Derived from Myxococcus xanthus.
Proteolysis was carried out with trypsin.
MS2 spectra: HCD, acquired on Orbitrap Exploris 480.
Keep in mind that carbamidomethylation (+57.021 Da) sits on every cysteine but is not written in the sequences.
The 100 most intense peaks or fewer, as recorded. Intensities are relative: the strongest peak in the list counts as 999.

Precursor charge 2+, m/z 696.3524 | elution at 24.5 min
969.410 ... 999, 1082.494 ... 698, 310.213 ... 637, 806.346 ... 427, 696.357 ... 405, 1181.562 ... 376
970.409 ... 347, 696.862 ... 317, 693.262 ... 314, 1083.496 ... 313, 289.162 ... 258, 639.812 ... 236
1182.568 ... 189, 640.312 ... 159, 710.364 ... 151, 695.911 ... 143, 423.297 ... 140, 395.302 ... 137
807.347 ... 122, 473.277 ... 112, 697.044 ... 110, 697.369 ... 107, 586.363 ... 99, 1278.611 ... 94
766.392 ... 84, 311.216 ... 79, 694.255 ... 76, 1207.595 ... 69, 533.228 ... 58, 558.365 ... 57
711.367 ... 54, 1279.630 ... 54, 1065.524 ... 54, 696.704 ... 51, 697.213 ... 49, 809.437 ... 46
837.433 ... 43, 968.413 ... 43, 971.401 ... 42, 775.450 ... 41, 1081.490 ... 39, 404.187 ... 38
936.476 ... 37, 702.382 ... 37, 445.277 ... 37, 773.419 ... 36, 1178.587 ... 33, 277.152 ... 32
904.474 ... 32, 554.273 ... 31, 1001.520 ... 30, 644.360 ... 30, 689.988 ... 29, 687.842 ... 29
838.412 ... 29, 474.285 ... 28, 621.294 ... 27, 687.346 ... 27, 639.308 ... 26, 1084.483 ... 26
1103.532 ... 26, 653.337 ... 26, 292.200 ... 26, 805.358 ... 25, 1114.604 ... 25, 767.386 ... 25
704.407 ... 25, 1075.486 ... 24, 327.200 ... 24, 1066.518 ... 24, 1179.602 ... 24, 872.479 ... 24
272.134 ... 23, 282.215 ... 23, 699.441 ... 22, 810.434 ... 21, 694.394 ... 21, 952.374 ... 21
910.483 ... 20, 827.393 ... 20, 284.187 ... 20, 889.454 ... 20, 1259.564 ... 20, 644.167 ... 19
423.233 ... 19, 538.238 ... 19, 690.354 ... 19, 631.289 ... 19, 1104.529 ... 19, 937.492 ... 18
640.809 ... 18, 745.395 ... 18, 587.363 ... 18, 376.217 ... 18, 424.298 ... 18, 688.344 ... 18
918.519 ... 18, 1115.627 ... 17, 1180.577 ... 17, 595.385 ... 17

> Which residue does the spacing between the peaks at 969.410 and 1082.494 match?
The gap comes to 113.084. The residue that fits is leucine or isoleucine (L/I), residue mass 113.084.

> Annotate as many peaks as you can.
289.162: y2, 404.187: y3, 533.228: y4, 693.262: y5, 806.346: y6, 969.410: y7, 1082.494: y8, 1181.562: y9, 1278.611: y10, 639.812: y10^2, 310.213: b3, 423.297: b4, 586.363: b5, 699.441: b6, 272.134: y2-17, 292.200: b3-18, 282.215: a3, 395.302: a4, 558.365: a5, 687.346: prec-18^2, 687.842: prec-17^2, 696.357: prec^2, 473.277: internal-PVIY, 311.216: b3 isotope, 424.298: b4 isotope, 474.285: internal-PVIY isotope, 587.363: b5 isotope, 640.312: y10^2 isotope, 640.809: y10^2 2nd isotope, 688.344: prec-17^2 isotope, 696.862: prec^2 isotope, 697.369: prec^2 2nd isotope, 807.347: y6 isotope, 970.409: y7 isotope, 1083.496: y8 isotope, 1182.568: y9 isotope

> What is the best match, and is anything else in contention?
LPVIYICEN[Deamidated]NR (0.99)

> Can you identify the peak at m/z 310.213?
The peak at m/z 310.213 is assigned to b3, which represents the first 3 residues (LPV), charge 1+.

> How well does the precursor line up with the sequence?
With a calculated m/z of 696.3530, the error comes to -0.9 ppm.

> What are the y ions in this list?
y2, y3, y4, y5, y6, y7, y8, y9 and y10.